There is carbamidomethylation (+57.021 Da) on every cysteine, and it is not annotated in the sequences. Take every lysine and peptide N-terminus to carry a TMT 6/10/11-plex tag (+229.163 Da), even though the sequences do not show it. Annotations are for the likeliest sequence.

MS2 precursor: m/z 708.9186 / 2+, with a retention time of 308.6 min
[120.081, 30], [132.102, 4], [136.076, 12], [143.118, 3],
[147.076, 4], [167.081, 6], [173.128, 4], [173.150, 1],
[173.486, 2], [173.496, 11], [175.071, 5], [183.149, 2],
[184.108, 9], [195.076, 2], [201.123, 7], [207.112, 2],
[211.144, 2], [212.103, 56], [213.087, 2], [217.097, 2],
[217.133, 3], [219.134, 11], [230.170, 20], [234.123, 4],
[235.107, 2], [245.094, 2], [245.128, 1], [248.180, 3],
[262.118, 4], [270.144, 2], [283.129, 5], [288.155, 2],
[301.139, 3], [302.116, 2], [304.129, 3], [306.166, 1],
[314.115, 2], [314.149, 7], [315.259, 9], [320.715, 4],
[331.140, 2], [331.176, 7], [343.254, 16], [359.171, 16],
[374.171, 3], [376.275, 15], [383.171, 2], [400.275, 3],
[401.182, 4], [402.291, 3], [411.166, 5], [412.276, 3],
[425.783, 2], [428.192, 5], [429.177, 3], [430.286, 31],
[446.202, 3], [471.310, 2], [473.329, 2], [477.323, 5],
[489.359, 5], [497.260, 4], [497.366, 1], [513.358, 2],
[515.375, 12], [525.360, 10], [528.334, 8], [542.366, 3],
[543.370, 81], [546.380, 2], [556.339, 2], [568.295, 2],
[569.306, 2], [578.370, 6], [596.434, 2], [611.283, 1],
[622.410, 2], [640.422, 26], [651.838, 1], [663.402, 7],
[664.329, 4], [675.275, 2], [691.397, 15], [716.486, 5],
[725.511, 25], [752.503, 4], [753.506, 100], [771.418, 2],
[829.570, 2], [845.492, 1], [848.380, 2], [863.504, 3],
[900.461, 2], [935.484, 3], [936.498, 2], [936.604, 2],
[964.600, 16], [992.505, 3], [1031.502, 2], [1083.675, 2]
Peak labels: 132.102: y1, 219.134: y2, 306.166: y3, 664.329: y6, 343.254: b1, 430.286: b2, 543.370: b3, 640.422: b4, 753.506: b5, 964.600: b7, 201.123: y2-18, 288.155: y3-18, 412.276: b2-18, 525.360: b3-18, 622.410: b4-18, 315.259: a1, 402.291: a2, 515.375: a3, 725.511: a5, 936.604: a7, 147.076: SS-28 internal, 175.071: SS internal, 183.149: LP-28 internal, 184.108: PN-28 internal, 207.112: FS-28 internal, 211.144: LP internal, 212.103: PN internal, 217.097: FS-18 internal, 234.123: NF-28 internal, 235.107: FS internal, 262.118: NF internal, 359.171: PNF internal, 446.202: PNFS internal, 569.306: PLPNF internal, 120.081: Imm-F, 230.170: whole tag
Rank 1: ISLPLPNFSSL
How sure: 0.99
Also possible: none
Mass error: -0.0 ppm
Matched intensity: 69%
Backbone bonds with an ion: 9 of 10
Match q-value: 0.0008
Observed mass: 1415.823 Da
Order not shown by the fragments: P6-N7

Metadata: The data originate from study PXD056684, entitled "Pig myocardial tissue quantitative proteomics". Sample from Sus scrofa domesticus. Recorded for this sample: strain: Large White; material: myocardial tissue. Proteins were subjected to digestion with trypsin. The fragmentation method was HCD, and the measurements were made on Orbitrap Fusion.